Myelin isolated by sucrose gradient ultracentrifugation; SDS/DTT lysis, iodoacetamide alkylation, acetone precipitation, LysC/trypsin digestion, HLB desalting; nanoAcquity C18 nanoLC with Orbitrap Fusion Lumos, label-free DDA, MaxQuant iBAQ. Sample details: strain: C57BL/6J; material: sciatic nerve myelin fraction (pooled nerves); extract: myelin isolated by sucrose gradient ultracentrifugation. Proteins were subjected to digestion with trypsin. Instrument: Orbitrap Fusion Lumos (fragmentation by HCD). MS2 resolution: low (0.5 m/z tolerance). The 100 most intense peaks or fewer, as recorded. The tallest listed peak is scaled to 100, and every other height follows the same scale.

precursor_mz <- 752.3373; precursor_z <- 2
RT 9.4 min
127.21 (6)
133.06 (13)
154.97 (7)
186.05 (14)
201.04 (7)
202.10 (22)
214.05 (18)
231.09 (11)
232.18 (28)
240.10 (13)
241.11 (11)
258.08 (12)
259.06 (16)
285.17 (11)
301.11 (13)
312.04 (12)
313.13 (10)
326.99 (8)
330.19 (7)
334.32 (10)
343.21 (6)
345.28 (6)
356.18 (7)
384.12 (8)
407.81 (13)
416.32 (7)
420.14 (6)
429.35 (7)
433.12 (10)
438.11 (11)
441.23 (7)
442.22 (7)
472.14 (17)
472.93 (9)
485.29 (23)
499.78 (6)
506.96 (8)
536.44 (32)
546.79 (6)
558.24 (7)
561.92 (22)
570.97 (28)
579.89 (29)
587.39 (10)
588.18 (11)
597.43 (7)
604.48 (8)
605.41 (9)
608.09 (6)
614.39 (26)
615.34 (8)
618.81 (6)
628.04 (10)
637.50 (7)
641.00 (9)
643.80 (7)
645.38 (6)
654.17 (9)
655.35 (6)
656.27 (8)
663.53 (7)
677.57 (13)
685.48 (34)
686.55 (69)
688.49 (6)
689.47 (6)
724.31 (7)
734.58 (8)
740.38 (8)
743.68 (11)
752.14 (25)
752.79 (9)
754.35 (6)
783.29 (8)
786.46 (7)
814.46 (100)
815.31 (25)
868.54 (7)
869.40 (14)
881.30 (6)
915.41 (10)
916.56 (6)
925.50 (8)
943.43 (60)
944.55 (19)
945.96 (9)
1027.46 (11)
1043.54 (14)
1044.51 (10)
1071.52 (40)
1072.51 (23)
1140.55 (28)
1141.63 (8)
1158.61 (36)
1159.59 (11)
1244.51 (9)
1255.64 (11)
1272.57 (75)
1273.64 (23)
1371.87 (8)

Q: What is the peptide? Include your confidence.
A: RQAEEAEEQSNVN 0.99

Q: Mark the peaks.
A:
814.46,b7
1272.57,b11
686.55,b12++
943.43,b8
1071.52,b9
1158.61,b10
685.48,b6
536.44,b9++
232.18,y2
1140.55,b10-H2O
614.39,b5
815.31,b7 isotope
1072.51,b9 isotope
1273.64,b11 isotope
485.29,b4
944.55,b8 isotope
1043.54,a9
133.06,y1
1159.59,b10 isotope
1255.64,b11-NH3
285.17,b2
433.12,y4
615.34,b5 isotope
925.50,b8-H2O
1141.63,b10-H2O isotope
597.43,b5-NH3
356.18,b3
416.32,y4-NH3
786.46,a7
343.21,b6++

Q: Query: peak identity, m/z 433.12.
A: Ion: y4. m/z: 433.12. Corresponds to the last 4 residues (SNVN), charge 1+.

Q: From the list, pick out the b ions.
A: b2, b3, b4, b5, b6, b7, b8, b9, b10, b11 and b12.

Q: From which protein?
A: Myosin-4 (Myh4, Q5SX39), residues 1884 to 1896 (shared; other genes: 2).

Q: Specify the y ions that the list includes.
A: y1, y2 and y4.